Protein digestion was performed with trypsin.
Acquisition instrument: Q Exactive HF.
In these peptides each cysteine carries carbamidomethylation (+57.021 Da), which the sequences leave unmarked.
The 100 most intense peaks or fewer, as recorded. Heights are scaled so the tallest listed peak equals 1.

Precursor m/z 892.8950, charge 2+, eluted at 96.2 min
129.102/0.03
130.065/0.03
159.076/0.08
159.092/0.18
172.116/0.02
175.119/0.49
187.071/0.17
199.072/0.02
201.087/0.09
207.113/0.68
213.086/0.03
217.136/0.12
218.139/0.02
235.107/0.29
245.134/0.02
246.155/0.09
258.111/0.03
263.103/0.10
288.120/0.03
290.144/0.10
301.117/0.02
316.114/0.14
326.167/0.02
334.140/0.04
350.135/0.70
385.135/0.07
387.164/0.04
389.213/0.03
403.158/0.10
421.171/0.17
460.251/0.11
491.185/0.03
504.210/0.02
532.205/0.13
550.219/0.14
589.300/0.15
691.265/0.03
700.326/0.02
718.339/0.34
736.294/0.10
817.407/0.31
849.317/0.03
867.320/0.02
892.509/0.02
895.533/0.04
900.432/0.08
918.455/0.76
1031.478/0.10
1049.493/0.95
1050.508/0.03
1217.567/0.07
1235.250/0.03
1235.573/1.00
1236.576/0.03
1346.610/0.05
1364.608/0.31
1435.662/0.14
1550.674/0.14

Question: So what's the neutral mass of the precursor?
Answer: A neutral mass of 1783.775 Da follows from (m/z − 1.00728) × 2.

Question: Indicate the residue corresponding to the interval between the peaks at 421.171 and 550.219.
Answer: The interval measures 129.048 and matches glutamate (E), residue mass 129.043.

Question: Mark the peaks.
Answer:
* 175.12 = y1 +R
* 290.14 = y2 +D
* 389.21 = y3 +V
* 460.25 = y4 +A
* 589.30 = y5 +E
* 718.34 = y6 +E
* 817.41 = y7 +V
* 918.46 = y8 +T
* 1049.49 = y9 +M
* 1235.57 = y10 +W
* 1364.61 = y11 +E
* 1435.66 = y12 +A
* 1550.67 = y13 +D
* 235.11 = b2 +SF
* 350.14 = b3 +D
* 421.17 = b4 +A
* 550.22 = b5 +E
* 736.29 = b6 +W
* 867.32 = b7 +M
* 700.33 = y6-H2O
* 900.43 = y8-H2O
* 1031.48 = y9-H2O
* 1217.57 = y10-H2O
* 1346.61 = y11-H2O
* 403.16 = b4-H2O
* 532.21 = b5-H2O
* 849.32 = b7-H2O
* 207.11 = a2
* 159.08 = internal DA-CO
* 187.07 = internal DA
* 201.09 = internal AE
* 263.10 = internal FD
* 316.11 = internal DAE
* 334.14 = internal FDA
* 387.16 = internal AEW
* 159.09 = imm(W)
* 1236.58 = y10 13C

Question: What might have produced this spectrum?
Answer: SFDAEWMTVEEAVDR
Probability: 0.99

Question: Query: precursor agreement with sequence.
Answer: The error is +1.8 ppm relative to the theoretical m/z of 892.8934.

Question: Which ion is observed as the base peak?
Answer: m/z 1235.573 represents y10, namely the last 10 residues (WMTVEEAVDR), charge 1+.

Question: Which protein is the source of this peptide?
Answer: Ribosome hibernation promoting factor (raiA, A0AAD3X458, Microbacterium maritypicum), residues 157 to 171; number of other genes with the same peptide: 1.

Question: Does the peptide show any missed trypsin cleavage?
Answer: No site was missed.